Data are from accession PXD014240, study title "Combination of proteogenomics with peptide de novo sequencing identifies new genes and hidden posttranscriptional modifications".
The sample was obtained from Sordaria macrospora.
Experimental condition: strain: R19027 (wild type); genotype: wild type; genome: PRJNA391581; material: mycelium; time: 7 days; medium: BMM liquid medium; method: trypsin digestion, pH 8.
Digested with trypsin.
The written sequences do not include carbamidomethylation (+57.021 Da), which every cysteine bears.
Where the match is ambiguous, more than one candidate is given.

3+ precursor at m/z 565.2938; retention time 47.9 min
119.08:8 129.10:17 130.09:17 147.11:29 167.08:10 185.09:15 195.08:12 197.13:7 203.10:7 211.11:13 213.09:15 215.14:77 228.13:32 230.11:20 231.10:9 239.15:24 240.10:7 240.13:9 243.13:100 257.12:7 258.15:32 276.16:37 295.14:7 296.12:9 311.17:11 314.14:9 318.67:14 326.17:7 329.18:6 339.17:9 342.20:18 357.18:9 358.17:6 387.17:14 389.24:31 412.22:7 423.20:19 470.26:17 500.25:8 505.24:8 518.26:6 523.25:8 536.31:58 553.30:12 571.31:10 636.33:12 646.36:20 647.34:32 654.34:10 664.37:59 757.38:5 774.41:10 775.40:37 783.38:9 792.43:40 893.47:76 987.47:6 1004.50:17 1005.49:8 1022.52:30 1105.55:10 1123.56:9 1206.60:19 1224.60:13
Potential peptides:
- LEVQTTETQQFLEK	99%
Mods: none | Chemical formula: C74H120N18O27 | Intensity explained: 82% | Backbone bonds with an ion: 12 of 13 | Protein: Dynein light intermediate chain (SMACR_06004, A0A8S8ZEQ0) | Residues the ladder does not order: L1-E2
Ions assigned: y1-H2O+ (129.10) | y1-NH3+ (130.09) | y1+ (147.11) | internal-TT-H2O (185.09) | internal-TT (203.10) | internal-TE-H2O (213.09) | a2+ (215.14) | internal-VQ (228.13) | internal-QT (230.11) | internal-TE (231.10) | b2+ (243.13) | internal-QQ (257.12) | y2-H2O+ (258.15) | y2+ (276.16) | internal-VQT-H2O (311.17) | internal-VQT (329.18) | internal-EVQ-H2O (339.17) | b3+ (342.20) | internal-EVQ (357.18) | internal-TQQ (358.17) | y3+ (389.24) | b4+ (470.26) | internal-TQQF (505.24) | internal-QFLE (518.26) | y4+ (536.31) | b5-H2O+ (553.30) | b5+ (571.31) | y5-H2O+ (646.36) | y5-NH3+ (647.34) | b6-H2O+ (654.34) | y5+ (664.37) | y6-H2O+ (774.41) | y6-NH3+ (775.40) | b7-H2O+ (783.38) | y6+ (792.43) | y7+ (893.47) | y8-H2O+ (1004.50) | y8-NH3+ (1005.49) | y8+ (1022.52) | y9-H2O+ (1105.55) | y9+ (1123.56) | y10-H2O+ (1206.60)